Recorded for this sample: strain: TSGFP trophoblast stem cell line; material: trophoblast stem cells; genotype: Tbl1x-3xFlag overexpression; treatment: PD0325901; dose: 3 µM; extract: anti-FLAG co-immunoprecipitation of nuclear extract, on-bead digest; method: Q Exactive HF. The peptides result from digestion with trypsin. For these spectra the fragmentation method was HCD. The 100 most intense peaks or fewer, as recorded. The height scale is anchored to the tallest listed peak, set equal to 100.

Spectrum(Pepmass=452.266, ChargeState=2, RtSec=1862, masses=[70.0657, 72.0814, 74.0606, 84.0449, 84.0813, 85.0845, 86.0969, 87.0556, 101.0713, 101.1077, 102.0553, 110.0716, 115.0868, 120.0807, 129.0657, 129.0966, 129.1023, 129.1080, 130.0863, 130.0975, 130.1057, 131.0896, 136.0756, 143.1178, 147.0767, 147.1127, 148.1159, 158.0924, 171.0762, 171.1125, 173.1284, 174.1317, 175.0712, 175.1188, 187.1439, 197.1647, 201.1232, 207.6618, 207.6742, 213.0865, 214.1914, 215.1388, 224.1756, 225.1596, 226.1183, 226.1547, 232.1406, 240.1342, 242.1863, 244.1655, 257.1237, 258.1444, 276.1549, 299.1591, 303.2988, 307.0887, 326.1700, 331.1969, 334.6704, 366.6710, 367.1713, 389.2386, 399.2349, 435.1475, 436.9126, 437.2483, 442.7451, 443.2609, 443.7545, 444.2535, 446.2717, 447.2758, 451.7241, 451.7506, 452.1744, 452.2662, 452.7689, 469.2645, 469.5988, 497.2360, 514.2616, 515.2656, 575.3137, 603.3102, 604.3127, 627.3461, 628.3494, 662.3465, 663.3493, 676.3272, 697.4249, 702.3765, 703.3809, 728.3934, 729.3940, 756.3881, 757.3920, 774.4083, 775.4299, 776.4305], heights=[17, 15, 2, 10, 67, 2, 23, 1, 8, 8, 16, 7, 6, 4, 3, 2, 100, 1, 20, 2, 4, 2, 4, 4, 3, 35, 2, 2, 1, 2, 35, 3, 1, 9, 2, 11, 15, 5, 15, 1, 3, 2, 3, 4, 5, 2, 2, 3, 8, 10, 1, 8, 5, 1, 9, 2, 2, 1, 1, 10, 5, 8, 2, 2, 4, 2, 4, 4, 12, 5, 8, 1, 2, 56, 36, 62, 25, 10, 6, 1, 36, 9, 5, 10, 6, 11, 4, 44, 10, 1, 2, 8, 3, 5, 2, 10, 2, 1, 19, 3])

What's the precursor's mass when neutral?
902.517 Da, which is the difference m/z − 1.00728 multiplied by 2.

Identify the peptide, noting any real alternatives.
1) KLSETLGR (very strong)

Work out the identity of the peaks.
74.0606 -> imm T, 84.0449 -> imm E-H2O, 84.0813 -> imm K-NH3, 85.0845 -> imm K-NH3 iso1, 86.0969 -> imm L/I, 101.1077 -> a1+, 102.0553 -> imm E, 158.0924 -> y1-NH3+, 175.1188 -> y1+, 214.1914 -> a2+, 224.1756 -> b2-H2O+, 225.1596 -> b2-NH3+, 232.1406 -> y2+, 242.1863 -> b2+, 443.2609 -> precursor-H2O++, 443.7545 -> precursor-NH3++, 444.2535 -> precursor-NH3++ iso1, 446.2717 -> y4+, 447.2758 -> y4+ iso1, 452.2662 -> precursor++, 452.7689 -> precursor++ iso1, 575.3137 -> y5+, 662.3465 -> y6+, 663.3493 -> y6+ iso1, 775.4299 -> y7+, 776.4305 -> y7+ iso1

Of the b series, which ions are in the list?
b2.

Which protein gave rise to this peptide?
LIM and senescent cell antigen-like-containing domain protein 1 (Lims1, Q99JW4), residues 317 to 324.